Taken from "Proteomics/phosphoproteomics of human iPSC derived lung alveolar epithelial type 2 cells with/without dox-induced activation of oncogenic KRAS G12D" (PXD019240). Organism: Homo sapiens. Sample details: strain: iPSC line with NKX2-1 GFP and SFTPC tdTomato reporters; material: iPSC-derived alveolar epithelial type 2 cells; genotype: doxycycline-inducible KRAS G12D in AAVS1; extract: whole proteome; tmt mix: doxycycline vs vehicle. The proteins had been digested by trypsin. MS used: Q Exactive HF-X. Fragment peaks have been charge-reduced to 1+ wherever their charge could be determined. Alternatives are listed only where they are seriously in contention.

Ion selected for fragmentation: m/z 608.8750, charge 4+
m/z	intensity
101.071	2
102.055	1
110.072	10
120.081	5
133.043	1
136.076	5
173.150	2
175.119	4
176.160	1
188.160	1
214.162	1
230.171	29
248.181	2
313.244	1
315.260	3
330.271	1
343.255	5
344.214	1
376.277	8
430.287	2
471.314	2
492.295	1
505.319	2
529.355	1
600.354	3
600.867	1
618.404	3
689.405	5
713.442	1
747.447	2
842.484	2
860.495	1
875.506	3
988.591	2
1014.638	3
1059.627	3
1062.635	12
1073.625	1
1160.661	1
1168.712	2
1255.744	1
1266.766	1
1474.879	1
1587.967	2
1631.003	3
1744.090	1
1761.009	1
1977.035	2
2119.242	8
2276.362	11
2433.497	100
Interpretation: [+229.1629]-EK[+229.1629]EVESLK[+229.1629]LPSEK[+229.1629]
Posterior probability: 90%
Alternative assignments: none
PTMs: a TMT 6/10/11-plex tag on the N-terminus, a TMT 6/10/11-plex tag on K2, a TMT 6/10/11-plex tag on K8 and a TMT 6/10/11-plex tag on K13
Molecular formula: C98[13C]16H194N20[15N]4O32
Monoisotopic mass: 2431.4709 Da
Precursor error: -0.0 ppm
Matched intensity: 21%
Backbone bonds with an ion: 7 of 12
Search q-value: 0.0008
Protein: Biorientation of chromosomes in cell division protein 1-like 1 (BOD1L1, Q8NFC6)
Residues: 366-378
Protein's organism: Homo sapiens
Measured neutral mass: 2431.471 Da
Residues whose order the peaks leave open: E1-E3, V4-E5, L7-K8, P10-S11
Annotated peaks: y1 = 376.277, y2 = 505.319, y4 = 689.405, y10 = 1587.967, b5 = 1073.625, b6 = 1160.661, b8 = 1631.003, b9 = 1744.090, b7-H2O = 1255.744, imm. E = 102.055, intact tag = 230.171